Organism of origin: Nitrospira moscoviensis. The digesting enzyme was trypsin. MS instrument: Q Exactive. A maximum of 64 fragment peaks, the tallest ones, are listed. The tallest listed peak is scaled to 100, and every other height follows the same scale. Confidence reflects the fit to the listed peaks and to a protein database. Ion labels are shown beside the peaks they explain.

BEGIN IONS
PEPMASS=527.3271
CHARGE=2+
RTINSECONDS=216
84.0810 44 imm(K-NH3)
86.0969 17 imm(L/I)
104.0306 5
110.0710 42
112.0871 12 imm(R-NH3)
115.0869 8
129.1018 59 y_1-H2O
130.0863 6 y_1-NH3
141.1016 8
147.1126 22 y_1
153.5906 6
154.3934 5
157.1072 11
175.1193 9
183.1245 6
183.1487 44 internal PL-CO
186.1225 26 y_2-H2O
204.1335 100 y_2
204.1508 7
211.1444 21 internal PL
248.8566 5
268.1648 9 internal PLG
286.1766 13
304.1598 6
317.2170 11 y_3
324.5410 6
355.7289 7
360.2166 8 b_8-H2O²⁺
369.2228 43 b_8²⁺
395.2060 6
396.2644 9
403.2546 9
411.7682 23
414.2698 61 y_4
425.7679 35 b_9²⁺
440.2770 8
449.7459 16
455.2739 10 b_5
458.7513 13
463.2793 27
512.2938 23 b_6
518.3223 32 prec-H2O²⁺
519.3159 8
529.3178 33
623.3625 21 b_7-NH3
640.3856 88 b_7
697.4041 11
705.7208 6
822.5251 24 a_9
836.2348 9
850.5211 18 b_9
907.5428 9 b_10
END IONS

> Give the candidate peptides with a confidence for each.
RAVAGGKPLGK
Reliability: confident

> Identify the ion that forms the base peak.
You are looking at y_2 at m/z 204.1335, which corresponds to the last 2 residues (GK), charge 1+.

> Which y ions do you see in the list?
y1, y2, y3 and y4.

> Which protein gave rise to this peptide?
CBS domain-containing protein (NITMOv2_1735, A0A0K2GB32), residues 57 to 67.

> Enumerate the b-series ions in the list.
b5, b6, b7, b8, b9 and b10.